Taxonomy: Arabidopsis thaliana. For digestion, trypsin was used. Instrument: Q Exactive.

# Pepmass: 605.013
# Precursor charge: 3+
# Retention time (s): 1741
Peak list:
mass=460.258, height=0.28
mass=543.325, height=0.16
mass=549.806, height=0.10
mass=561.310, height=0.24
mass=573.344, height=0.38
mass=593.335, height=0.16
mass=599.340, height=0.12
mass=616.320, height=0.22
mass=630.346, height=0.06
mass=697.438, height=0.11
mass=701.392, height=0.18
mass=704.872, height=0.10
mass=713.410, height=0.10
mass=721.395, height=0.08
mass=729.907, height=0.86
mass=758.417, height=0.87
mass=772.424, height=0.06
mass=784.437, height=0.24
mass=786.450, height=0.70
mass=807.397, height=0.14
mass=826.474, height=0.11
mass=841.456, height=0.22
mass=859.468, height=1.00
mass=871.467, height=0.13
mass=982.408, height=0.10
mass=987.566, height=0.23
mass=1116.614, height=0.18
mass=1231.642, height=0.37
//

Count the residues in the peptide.
Its length is 16 residues.

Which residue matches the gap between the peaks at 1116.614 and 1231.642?
The difference is 115.028, which corresponds to aspartate (D), residue mass 115.027.

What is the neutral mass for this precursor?
Result 1812.017 Da; calc: (m/z − 1.00728) × 3.

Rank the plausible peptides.
LQIKVDEKTGQIVDAR [secure]

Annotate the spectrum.
y4 = 460.26, y10-H2O++ = 549.81, y5 = 573.34, p-NH3+++ = 599.34, y11++ = 616.32, b6 = 697.44, y6 = 701.39, y13-NH3++ = 721.40, y13++ = 729.91, y7 = 758.42, b14++ = 784.44, y14++ = 786.45, b7 = 826.47, y8-H2O = 841.46, y8 = 859.47, y9 = 987.57, y10 = 1116.61, y11 = 1231.64

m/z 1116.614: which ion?
m/z 1116.614 = y10; the last 10 residues (EKTGQIVDAR), charge 1+.

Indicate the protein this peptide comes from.
Iron-sulfur cluster assembly protein 1 (ISU1, O49627), residues 69 to 84; number of other genes with the same peptide: 1.